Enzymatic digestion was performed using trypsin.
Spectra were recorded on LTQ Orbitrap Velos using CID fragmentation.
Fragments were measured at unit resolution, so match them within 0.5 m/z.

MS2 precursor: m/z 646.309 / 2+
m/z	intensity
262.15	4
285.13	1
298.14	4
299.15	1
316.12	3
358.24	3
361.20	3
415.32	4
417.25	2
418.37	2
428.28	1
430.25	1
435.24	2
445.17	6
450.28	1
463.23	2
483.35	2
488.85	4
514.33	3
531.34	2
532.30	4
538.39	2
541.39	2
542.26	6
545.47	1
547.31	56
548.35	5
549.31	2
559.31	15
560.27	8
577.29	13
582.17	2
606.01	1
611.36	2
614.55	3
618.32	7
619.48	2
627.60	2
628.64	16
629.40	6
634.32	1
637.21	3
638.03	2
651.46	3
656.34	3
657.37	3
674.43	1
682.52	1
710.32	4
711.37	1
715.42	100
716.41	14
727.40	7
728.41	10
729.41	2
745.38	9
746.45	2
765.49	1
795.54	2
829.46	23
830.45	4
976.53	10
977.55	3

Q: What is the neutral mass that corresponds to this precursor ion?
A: (m/z − 1.00728) × 2 = 1290.603 Da.

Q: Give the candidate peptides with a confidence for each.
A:
* ESVFNPAPQM[+15.9949]R [99%]

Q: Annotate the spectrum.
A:
298.14,b3-H2O
316.12,b3
358.24,y6(2+)
415.32,y7(2+)
435.24,a4
445.17,b4-H2O
450.28,y3
463.23,b4
488.85,y8(2+)
538.39,y9(2+)
547.31,y4
548.35,y4 iso1
559.31,b5-H2O
577.29,b5
618.32,y5
619.48,y5 iso1
656.34,b6-H2O
715.42,y6
716.41,y6 iso1
727.40,b7-H2O
728.41,b7-NH3
729.41,b7-NH3 iso1
745.38,b7
746.45,b7 iso1
829.46,y7
830.45,y7 iso1
976.53,y8
977.55,y8 iso1

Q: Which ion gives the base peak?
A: m/z 715.42, ion y6, the last 6 residues (PAPQMR), charge 1+.

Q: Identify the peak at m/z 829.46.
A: Ion y7 is the peak at m/z 829.46: the last 7 residues (NPAPQMR), charge 1+.

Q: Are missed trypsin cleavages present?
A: Missed cleavages: none.

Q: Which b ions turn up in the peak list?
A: b3, b4, b5 and b7.